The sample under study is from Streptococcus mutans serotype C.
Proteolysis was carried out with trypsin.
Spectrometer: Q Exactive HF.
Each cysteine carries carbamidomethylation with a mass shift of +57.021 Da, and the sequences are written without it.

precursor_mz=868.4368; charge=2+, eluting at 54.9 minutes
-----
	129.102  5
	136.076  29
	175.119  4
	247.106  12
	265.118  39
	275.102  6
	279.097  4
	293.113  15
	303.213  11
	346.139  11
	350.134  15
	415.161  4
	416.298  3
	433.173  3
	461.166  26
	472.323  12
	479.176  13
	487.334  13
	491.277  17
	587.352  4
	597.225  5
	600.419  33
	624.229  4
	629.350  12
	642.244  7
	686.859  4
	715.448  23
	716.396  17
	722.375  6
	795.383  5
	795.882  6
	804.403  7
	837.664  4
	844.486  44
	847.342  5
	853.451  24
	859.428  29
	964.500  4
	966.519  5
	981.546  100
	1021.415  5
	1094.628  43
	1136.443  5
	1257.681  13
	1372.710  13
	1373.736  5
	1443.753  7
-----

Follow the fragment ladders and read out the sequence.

The precursor ion (m/z 868.4368, charge 2+) has a neutral mass of 1734.859 Da.

y series, read from the C-terminus, beginning at water plus a proton (19.018):
y2 303.213: +284.195 = tentatively K + R, order unknown
y3 416.298: +113.085 = L/I
y4 487.334: +71.036 = A
y5 600.419: +113.085 = L/I
y6 715.448: +115.029 = D
y7 844.486: +129.038 = E
y8 981.546: +137.060 = H
y9 1094.628: +113.082 = L/I
y10 1257.681: +163.053 = Y
y11 1372.710: +115.029 = D
y12 1443.753: +71.043 = A
From the last y ion to the whole peptide (MH+): 292.11 = tentatively E + Y, order unknown

With a proton (1.007) as the starting point, the b ladder from the N-terminus reads:
b2 293.113: +292.106 = tentatively E + Y, order unknown
b? 479.176: +186.063 = tentatively W, or A + D, or E + G, order unknown
b? 642.244: +163.068 = Y
b? 1021.415: +379.171 = residues left unassigned
b? 1136.443: +115.028 = D

Combined: <292.106>ADYLHEDLAL<284.195>. These steps give only the mass of each gap. L is written for L/I.

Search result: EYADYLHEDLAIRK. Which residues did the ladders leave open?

- EY: calculated 292.106, observed 292.106
- RK: calculated 284.196, observed 284.195
The whole peptide comes to 1734.858 Da, against 1734.859 measured.

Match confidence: confident
Marked peaks:
mz,ion
129.102,y1-H2O
136.076,immonium Y
265.118,a2
275.102,b2-H2O
279.097,int DY
293.113,b2
303.213,y2
346.139,b3-H2O
350.134,int YAD
416.298,y3
461.166,b4-H2O
479.176,b4
487.334,y4
491.277,y8++
600.419,y5
624.229,b5-H2O
629.350,y10++
642.244,b5
686.859,y11++
715.448,y6
722.375,y12++
795.383,b13++
795.882,b13++ iso1
844.486,y7
859.428,prec-H2O++
981.546,y8
1021.415,b8
1094.628,y9
1136.443,b9
1257.681,y10
1372.710,y11
1443.753,y12